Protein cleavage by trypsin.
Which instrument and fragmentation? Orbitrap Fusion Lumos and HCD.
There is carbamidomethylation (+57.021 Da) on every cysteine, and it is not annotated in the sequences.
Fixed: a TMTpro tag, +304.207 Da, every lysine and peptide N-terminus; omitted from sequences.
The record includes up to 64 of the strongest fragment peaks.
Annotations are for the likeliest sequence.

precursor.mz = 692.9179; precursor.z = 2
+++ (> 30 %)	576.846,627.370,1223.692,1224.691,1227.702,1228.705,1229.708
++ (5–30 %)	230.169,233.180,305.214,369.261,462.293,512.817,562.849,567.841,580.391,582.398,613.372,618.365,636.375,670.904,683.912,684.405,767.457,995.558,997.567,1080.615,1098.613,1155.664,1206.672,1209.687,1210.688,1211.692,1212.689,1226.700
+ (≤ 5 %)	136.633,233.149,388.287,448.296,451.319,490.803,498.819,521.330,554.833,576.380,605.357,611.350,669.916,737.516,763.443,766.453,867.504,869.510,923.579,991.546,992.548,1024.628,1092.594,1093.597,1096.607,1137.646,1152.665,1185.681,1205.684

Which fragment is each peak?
{"b5++": 576.85, "b6++": 627.37, "b4++": 512.82, "parent-H2O++": 683.91, "parent-NH3++": 684.41, "b6-H2O++": 618.37, "cleaved tag": 305.21, "b5-H2O++": 567.84, "b3": 923.58, "y2": 233.15, "b1": 737.52, "b4": 1024.63}

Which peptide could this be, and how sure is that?
KGETQTL
Confidence in the match: strong, 85%
Alternative assignments: none close